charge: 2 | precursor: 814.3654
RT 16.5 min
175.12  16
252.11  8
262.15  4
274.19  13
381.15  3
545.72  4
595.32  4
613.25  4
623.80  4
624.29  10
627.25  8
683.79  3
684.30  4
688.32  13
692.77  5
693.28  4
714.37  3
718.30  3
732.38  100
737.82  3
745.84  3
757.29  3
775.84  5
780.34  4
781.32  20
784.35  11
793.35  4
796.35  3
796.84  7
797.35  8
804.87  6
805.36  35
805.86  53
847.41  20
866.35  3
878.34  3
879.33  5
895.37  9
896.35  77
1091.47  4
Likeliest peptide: HNERQ[Deamidated]DDHGYISR
Probability correct: 95%
PTMs: deamidation on Q5; Chemical formula: C66H98N24O25; Calculated monoisotopic mass: 1626.7135 Da; Mass error: +1.7 ppm; Explained intensity: 77%; Bonds covered: 11 of 12; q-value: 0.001; Taxon: Bos taurus; Precursor neutral mass: 1626.716 Da; Order not fixed by the main ion series: Q5-D6
Peak assignments: y1 = 175.12; b2 = 252.11; y2 = 262.15; b3 = 381.15; b9²⁺ = 545.72; y5 = 595.32; y10²⁺ = 624.29; b10²⁺ = 627.25; b11²⁺ = 683.79; y6-H2O = 714.37; b12-H2O²⁺ = 718.30; y6 = 732.38; y12²⁺ = 745.84; b6 = 781.32; p-H2O²⁺ = 805.36; p-NH3²⁺ = 805.86; y7 = 847.41; b7-H2O = 878.34; b7-NH3 = 879.33; b7 = 896.35; y9 = 1091.47

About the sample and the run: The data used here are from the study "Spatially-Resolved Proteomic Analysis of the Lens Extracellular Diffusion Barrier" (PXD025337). Organism(s): Bos taurus. Experimental condition: material: lens cortex (laser capture microdissected). The proteins underwent trypsin digestion. Spectra were recorded on Q Exactive Plus using HCD fragmentation.